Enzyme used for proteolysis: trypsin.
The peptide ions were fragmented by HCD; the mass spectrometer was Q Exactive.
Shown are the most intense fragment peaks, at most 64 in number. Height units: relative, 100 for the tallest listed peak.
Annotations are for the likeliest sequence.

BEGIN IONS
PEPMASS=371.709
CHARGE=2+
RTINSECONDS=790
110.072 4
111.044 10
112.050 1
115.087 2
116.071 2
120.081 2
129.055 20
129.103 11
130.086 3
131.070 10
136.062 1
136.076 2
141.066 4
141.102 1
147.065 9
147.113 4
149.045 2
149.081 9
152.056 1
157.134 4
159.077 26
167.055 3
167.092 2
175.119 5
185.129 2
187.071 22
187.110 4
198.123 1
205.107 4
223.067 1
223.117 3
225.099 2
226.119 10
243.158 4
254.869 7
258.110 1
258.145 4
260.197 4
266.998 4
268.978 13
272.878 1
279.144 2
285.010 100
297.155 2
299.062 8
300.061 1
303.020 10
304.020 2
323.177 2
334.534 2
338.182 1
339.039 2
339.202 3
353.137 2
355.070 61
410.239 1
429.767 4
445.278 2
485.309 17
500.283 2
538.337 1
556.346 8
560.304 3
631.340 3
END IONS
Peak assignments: 147.113 = y1, 260.197 = y2, 485.309 = y4, 243.158 = y4^2, 556.346 = y5, 187.071 = b2, 258.110 = b3, 129.103 = y1-H2O, 130.086 = y1-NH3, 159.077 = a2
First choice: DAAPQLK
Estimated confidence: moderate, 80%
Also possible: something unlisted, very low, 20%
Neutral mass: 741.403 Da